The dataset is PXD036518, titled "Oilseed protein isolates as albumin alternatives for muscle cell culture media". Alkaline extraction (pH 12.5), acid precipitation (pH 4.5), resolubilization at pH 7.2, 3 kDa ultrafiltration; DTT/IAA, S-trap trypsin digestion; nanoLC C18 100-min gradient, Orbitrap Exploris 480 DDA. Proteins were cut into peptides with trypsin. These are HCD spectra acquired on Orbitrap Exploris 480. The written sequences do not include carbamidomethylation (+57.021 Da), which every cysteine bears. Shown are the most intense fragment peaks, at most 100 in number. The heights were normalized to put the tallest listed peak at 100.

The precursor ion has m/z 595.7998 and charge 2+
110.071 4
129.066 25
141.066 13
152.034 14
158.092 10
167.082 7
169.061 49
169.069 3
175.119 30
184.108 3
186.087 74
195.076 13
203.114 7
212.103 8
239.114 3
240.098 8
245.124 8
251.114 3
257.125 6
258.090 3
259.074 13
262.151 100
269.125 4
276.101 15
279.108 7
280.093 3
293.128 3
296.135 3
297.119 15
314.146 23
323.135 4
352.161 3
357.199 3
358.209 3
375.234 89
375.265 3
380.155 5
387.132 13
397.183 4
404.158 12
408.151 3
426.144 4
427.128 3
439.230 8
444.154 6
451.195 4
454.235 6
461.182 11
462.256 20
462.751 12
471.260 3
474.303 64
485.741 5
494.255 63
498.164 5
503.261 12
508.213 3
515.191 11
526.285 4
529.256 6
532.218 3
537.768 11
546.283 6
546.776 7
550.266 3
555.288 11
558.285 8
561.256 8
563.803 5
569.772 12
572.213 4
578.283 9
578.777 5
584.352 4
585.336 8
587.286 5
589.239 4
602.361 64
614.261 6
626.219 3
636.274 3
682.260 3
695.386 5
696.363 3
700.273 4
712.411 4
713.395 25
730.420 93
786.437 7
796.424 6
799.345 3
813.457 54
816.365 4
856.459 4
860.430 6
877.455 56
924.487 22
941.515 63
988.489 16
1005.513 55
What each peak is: 175.119 y(1) +R; 262.151 y(2) +S; 375.234 y(3) +I; 474.303 y(4) +V; 602.361 y(5) +Q; 730.420 y(6) +Q; 877.455 y(7) +M[Oxidation]; 439.230 y(7)(2+); 1005.513 y(8) +Q; 503.261 y(8)(2+); 186.087 b(2) +GQ; 314.146 b(3) +Q; 461.182 b(4) +M[Oxidation]; 589.239 b(5) +Q; 816.365 b(7) +QV; 245.124 y(2)-NH3; 358.209 y(3)-NH3; 584.352 y(5)-H2O; 585.336 y(5)-NH3; 712.411 y(6)-H2O; 713.395 y(6)-NH3; 357.199 y(6)-NH3(2+); 813.457 y(7)-CH4SO; 860.430 y(7)-NH3; 941.515 y(8)-CH4SO; 988.489 y(8)-NH3; 471.260 y(8)-CH4SO(2+); 494.255 y(8)-H2O(2+); 558.285 y(9)-H2O(2+); 169.061 b(2)-NH3; 296.135 b(3)-H2O; 297.119 b(3)-NH3; 397.183 b(4)-CH4SO; 444.154 b(4)-NH3; 572.213 b(5)-NH3; 700.273 b(6)-NH3; 799.345 b(7)-NH3; 158.092 a(2); 563.803 p-CH4SO(2+); 587.286 p-NH3(2+); 257.125 internal-QQ; 276.101 internal-QM[Oxidation]; 404.158 internal-QQM[Oxidation]; 532.218 internal-QQM[Oxidation]Q
Proposed peptide: GQQM[Oxidation]QQVISR - near certain
Formula: C47H83N17O17S; Theoretical neutral mass: 1189.5874 Da; Precursor error: -1.9 ppm; Bond coverage: 8 of 9; Specificity: one end was not made by the enzyme